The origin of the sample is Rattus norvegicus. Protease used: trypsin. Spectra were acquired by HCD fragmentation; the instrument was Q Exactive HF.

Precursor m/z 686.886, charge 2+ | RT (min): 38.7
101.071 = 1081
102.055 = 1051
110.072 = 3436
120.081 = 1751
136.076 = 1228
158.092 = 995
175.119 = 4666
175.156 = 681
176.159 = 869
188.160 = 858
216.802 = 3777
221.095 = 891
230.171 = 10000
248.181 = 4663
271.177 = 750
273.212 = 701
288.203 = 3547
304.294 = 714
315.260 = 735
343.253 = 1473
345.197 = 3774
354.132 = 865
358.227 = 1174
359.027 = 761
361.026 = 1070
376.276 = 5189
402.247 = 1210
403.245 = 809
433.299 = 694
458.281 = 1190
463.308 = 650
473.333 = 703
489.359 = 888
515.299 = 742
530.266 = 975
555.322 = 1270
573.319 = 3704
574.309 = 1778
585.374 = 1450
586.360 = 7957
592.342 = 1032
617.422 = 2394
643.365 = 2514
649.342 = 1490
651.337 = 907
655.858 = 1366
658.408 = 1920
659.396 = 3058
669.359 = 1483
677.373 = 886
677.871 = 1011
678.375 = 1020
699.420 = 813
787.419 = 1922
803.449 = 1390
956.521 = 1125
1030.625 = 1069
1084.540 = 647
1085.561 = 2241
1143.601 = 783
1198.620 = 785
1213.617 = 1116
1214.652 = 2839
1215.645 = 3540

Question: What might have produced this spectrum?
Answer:
1) (tmt)-LQDIQEEIR (0.99)

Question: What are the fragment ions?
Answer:
230.171: tag ion
175.119: y1
288.203: y2
1085.561: b7
787.419: y6
343.253: b1
956.521: b6
101.071: immonium Q
102.055: immonium E
678.375: p-NH3++
677.871: p-H2O++
158.092: y1-NH3
699.420: b4
271.177: y2-NH3
315.260: a1

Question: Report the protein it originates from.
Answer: Spectrin repeat containing nuclear envelope protein 1 (Syne1, A0ABK0LEP2), residues 4905 to 4913 (shared; other genes: 1).

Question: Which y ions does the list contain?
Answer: y1, y2 and y6.

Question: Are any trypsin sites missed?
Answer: Count: 0.

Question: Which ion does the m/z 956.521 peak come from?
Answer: Ion: b6. m/z: 956.521. Corresponds to the first 6 residues (LQDIQE), charge 1+.